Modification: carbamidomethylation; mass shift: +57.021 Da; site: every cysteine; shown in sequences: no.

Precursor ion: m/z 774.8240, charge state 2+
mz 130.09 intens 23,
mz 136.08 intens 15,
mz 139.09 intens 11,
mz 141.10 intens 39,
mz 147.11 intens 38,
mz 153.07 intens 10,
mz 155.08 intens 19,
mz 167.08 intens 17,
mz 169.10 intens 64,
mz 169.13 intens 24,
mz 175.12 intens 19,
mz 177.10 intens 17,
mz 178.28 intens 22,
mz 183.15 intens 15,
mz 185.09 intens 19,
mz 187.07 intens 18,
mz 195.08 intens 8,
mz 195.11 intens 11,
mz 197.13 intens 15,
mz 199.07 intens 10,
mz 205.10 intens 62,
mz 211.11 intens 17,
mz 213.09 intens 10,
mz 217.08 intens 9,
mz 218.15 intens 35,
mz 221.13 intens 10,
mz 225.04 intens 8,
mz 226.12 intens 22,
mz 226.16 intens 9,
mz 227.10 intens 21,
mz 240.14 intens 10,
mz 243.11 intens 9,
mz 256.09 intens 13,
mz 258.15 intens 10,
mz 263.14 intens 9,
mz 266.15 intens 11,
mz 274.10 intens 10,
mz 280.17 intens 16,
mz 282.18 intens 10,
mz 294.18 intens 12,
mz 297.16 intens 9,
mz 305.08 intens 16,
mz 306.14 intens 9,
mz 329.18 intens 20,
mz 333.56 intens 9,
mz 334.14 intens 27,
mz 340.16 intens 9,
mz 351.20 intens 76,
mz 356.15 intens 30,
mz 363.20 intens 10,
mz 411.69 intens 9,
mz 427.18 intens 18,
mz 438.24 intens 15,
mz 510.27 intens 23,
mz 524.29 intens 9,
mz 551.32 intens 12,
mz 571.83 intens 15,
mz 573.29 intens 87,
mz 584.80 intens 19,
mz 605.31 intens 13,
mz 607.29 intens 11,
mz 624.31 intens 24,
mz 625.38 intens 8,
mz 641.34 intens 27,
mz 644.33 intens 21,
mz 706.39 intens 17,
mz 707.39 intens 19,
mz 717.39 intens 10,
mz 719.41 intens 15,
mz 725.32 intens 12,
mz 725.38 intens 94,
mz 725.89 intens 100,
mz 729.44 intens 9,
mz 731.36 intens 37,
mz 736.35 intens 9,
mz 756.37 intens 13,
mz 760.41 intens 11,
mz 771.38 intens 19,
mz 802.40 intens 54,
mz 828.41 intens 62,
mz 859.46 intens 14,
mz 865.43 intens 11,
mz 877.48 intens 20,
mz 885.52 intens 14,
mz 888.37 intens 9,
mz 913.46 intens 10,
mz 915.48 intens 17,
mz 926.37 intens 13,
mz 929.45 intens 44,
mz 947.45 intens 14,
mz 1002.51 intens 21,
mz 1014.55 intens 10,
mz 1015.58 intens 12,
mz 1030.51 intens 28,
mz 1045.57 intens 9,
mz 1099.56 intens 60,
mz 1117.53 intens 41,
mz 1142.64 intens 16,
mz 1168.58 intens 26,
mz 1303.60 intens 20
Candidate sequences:
1. FGESTTGFNFS(+79.97)FK [secure]
Elemental formula: C69H94N15O24P | Calculated monoisotopic mass: 1547.6334 Da | Share of listed intensity explained: 23% | Measured neutral mass: 1547.633 Da
Explained peaks:
ion	m/z
y1-NH3	130.09
y1	147.11
a2	177.10
b2	205.10
GES-H2O internal	256.09
GES internal	274.10
y2	294.18
a3	306.14
b3	334.14
y3-H3PO4	363.20
y4-H3PO4	510.27
y5-H3PO4	624.31
y6-H3PO4	771.38
y7-H3PO4	828.41
y7	926.37
y8-H3PO4	929.45
y9-H3PO4	1030.51
y10-H3PO4	1117.53
y12-H3PO4	1303.60

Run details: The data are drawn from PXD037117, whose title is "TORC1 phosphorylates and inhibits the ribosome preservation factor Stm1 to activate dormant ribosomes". The study's record names Saccharomyces cerevisiae and Homo sapiens. Experimental condition: extract: phosphopeptides (Fe(III)-IMAC enrichment). Acquisition was done on Orbitrap Fusion Lumos.